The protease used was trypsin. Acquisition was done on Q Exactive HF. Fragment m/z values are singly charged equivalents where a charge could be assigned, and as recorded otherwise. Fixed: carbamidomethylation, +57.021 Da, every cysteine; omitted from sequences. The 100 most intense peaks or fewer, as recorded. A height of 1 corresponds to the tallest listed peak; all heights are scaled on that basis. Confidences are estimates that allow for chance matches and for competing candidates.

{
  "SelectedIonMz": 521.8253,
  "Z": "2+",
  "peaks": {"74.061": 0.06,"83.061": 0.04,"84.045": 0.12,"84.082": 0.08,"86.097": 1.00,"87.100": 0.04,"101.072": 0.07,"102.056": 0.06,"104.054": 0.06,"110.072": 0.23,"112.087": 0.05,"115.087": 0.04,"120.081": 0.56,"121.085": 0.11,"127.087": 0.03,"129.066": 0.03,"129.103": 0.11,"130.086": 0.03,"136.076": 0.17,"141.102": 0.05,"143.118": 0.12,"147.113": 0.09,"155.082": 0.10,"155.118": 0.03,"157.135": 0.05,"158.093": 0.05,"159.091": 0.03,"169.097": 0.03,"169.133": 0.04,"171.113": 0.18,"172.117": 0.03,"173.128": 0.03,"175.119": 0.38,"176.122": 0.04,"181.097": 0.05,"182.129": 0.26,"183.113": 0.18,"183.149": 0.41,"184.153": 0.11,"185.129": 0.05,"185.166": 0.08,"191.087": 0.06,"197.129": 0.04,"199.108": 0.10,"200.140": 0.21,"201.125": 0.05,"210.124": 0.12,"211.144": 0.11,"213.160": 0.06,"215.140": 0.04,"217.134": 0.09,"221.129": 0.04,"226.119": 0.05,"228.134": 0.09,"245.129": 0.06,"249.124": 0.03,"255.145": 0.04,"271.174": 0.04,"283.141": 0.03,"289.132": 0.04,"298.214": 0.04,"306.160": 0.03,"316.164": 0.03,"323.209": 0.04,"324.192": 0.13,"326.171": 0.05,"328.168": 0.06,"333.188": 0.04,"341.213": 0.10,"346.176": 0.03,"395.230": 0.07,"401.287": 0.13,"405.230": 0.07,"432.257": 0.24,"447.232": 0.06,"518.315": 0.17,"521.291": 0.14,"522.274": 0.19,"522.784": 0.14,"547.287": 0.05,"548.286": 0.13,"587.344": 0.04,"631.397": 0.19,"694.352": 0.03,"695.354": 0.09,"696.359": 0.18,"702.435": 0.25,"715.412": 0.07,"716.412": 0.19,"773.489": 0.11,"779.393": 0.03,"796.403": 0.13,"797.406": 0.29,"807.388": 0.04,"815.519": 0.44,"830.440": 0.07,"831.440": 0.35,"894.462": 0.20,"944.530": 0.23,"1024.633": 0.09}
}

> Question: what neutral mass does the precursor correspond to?
Neutral mass: 1041.636 Da; formula: (m/z − 1.00728) × 2.

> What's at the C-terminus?
Arginine (R)

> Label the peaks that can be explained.
m/z 175.119: y1 +R
m/z 306.160: y2 +M
m/z 405.230: y3 +V
m/z 518.315: y4 +L
m/z 631.397: y5 +L
m/z 702.435: y6 +A
m/z 815.519: y7 +L
m/z 228.134: b2 +QV
m/z 158.093: y1-NH3
m/z 289.132: y2-NH3
m/z 210.124: b2-H2O
m/z 323.209: b3-H2O
m/z 324.192: b3-NH3
m/z 395.230: b4-NH3
m/z 101.072: a1
m/z 200.140: a2
m/z 298.214: int. LAL
m/z 84.045: imm(Q-NH3)
m/z 86.097: imm(L/I)
m/z 104.054: imm(M)
m/z 112.087: imm(R-NH3)
m/z 87.100: imm(L/I) isotope
m/z 176.122: y1 isotope

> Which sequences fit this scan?
#1 QVLALLVMR, confident, 99%

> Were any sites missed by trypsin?
None present.

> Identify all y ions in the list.
y1, y2, y3, y4, y5, y6 and y7.

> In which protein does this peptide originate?
OtcR (otcR, A0A0C5CMX1), residues 27 to 35.